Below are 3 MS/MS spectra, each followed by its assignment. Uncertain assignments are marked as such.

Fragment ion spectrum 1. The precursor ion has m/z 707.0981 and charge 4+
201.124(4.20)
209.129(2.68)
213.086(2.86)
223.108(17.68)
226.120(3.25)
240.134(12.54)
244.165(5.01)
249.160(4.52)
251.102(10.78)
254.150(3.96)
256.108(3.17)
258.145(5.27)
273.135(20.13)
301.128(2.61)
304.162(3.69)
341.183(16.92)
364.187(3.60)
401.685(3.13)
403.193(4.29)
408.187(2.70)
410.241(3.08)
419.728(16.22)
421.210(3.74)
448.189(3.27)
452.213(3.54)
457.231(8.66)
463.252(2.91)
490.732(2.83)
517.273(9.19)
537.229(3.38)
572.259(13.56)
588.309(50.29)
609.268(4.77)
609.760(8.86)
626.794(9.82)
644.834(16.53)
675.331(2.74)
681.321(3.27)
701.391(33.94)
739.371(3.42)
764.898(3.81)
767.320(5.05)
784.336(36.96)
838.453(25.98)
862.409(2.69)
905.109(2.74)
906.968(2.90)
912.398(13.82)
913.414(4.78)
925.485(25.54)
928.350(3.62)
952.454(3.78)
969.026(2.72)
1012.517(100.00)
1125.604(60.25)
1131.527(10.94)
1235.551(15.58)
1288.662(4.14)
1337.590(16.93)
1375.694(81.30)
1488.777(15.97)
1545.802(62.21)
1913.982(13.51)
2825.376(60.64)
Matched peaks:
1012.52	y9+
1375.69	y12+
1545.80	y14+
2825.38	precursor+
1125.60	y10+
588.31	y5+
784.34	b6+
701.39	y6+
838.45	y7+
925.49	y8+
273.14	a2+
223.11	internal SY-CO
1337.59	b12+
644.83	y11++
419.73	y7++
1488.78	y13+
912.40	b7+
572.26	b4+
1913.98	y18+
240.13	internal GLS-H2O
251.10	internal SY
517.27	y4+
457.23	b3+
258.15	internal GLS
767.32	b6-NH3+
201.12	internal LS
1288.66	y11+
764.90	y14-NH3++
421.21	internal GLSY
304.16	y2+
364.19	internal LSY
448.19	b7-NH3++
463.25	y8++
906.97	y17++
213.09	internal DP
301.13	b2+
ID: NWRDPDQTD[Dehydrated]GLGLSYLSSHIANVER (85%)
Modified residues: dehydration on D9; Cleavages seen: 18 of 24; From protein: Gelsolin (GSN, P06396); Neutral mass: 2824.363 Da

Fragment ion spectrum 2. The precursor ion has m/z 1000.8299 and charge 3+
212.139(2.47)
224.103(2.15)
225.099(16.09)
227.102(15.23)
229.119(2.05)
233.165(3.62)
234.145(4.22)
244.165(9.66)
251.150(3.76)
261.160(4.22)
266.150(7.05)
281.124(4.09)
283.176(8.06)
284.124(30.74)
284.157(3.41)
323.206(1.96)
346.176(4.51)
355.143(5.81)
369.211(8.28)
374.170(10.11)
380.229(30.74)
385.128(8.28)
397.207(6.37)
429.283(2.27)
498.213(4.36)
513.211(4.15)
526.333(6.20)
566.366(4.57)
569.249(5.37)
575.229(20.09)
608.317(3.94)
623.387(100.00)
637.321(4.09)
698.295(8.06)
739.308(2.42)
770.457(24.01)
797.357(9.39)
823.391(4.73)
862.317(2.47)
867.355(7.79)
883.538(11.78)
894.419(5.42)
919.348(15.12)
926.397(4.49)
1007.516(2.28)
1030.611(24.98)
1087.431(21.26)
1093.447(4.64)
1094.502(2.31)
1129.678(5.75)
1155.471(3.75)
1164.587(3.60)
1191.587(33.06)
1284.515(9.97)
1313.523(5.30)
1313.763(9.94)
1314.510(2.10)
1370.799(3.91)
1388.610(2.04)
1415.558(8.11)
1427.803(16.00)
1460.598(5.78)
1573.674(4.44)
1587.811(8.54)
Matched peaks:
623.39	y5+
380.23	internal PPK[Carbamidomethyl]
1030.61	y8+
770.46	y6+
1087.43	b10+
575.23	b5+
1427.80	y13+
227.10	internal PE
919.35	b8+
883.54	y7+
374.17	internal PEF
1313.76	y11+
244.17	y2+
283.18	internal PK[Carbamidomethyl]
266.15	internal PAP
526.33	y4+
355.14	internal PPC[Carbamidomethyl]
1460.60	b13+
1129.68	y9+
1313.52	b12+
1573.67	b14+
261.16	internal FL
513.21	internal PSC[Carbamidomethyl]PA
1370.80	y12+
233.17	internal FL-CO
429.28	y3+
ID: YGPPC[Carbamidomethyl]PSC[Carbamidomethyl]PAPEFLGGPSVFLFPPK[Carbamidomethyl]PK (85%)
Modified residues: carbamidomethylation on C5, carbamidomethylation on C8 and carbamidomethylation on K25; Cleavages seen: 16 of 26; From protein: Immunoglobulin heavy constant gamma 4 (IGHG4, P01861); Neutral mass: 2999.468 Da

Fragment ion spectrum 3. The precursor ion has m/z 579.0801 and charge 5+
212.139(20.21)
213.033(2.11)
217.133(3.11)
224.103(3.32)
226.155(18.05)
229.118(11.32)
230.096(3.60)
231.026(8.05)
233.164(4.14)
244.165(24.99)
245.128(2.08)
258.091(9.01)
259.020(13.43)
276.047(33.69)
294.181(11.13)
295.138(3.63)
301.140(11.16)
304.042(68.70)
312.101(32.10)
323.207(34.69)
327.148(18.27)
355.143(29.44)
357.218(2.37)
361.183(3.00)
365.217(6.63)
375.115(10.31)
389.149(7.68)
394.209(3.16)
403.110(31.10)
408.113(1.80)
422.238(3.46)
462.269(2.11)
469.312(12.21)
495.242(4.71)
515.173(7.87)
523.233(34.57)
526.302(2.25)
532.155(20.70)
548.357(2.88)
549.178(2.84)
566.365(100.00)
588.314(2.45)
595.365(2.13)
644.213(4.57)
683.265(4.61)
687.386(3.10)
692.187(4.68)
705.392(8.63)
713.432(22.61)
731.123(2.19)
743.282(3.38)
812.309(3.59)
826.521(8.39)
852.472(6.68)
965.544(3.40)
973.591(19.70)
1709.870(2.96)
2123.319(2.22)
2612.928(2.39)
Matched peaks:
566.37	y5+
304.04	b2+
323.21	internal PPK
523.23	internal PPC[Carbamidomethyl]PA
276.05	a2+
403.11	b3+
355.14	internal C[Carbamidomethyl]PP
244.17	y2+
713.43	y6+
532.16	b4+
973.59	y8+
226.16	y2-H2O+
469.31	y4+
229.12	internal VE
294.18	internal PPV
375.12	a3+
258.09	internal C[Carbamidomethyl]P
826.52	y7+
515.17	internal C[Carbamidomethyl]PPC[Carbamidomethyl]
389.15	internal C[Carbamidomethyl]VE
365.22	internal APPV
692.19	b5+
230.10	internal C[Carbamidomethyl]P-CO
422.24	internal PPVAG
217.13	internal FP-CO
549.18	internal C[Carbamidomethyl]VEC[Carbamidomethyl]
357.22	y6++
462.27	y13+++
245.13	internal FP
ID: C[Pyro-carbamidomethyl]C[Carbamidomethyl]VEC[Carbamidomethyl]PPC[Carbamidomethyl]PAPPVAGPSVFLFPPKPK (40%)
Neutral mass: 2890.364 Da

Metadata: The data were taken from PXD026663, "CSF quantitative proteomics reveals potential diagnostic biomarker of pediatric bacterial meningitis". Sample organism: Homo sapiens. Digestion was done with trypsin. Analysis was carried out on Q Exactive. The software merged each recognised isotope cluster into one peak at charge 1.